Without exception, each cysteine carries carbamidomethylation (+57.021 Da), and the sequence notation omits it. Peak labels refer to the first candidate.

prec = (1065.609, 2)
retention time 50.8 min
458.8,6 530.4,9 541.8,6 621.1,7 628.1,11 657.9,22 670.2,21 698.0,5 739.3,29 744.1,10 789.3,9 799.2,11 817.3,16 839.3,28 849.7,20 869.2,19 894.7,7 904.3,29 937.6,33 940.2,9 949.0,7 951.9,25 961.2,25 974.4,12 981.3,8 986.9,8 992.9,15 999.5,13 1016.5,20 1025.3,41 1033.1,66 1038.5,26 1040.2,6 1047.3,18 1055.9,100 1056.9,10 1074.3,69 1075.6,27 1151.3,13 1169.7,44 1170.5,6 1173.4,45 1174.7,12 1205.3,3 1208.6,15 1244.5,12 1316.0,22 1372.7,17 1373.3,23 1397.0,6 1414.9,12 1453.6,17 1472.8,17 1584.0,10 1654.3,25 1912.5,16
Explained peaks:
817.3 y7
904.3 y8 +S
961.2 y9 +G
1074.3 y10 +I
1173.4 y11 +V
1244.5 y12 +A
1373.3 y13 +E
1472.8 y14 +V
657.9 b6
1169.7 b11
799.2 y7-H2O
739.3 b7-H2O
869.2 b8-NH3
940.2 b9-NH3
1151.3 b11-H2O
1170.5 b11+i
What it could be:
1. VPAFDKVEAVIGSPALFLEK | 99%
Modified residues: none | Observed mass: 2129.203 Da | Order not fixed by the main ion series: V1-K6, P14-K20

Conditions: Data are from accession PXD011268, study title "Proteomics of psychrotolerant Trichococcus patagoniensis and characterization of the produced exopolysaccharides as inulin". The sample was taken from Trichococcus patagoniensis. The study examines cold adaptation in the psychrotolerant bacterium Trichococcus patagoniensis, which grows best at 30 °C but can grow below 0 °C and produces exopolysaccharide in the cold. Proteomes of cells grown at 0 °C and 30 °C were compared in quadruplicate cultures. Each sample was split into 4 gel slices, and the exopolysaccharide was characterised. Experimental condition: strain: DSM 18806T; material: cells; treatment: growth at 0 °C; extract: French press lysate, in-gel tryptic digest; fraction: gel slice d. The protease used was trypsin. Spectra were acquired by CID fragmentation; the instrument was LTQ Orbitrap. Low-resolution MS/MS; allow 0.5 m/z on fragment masses.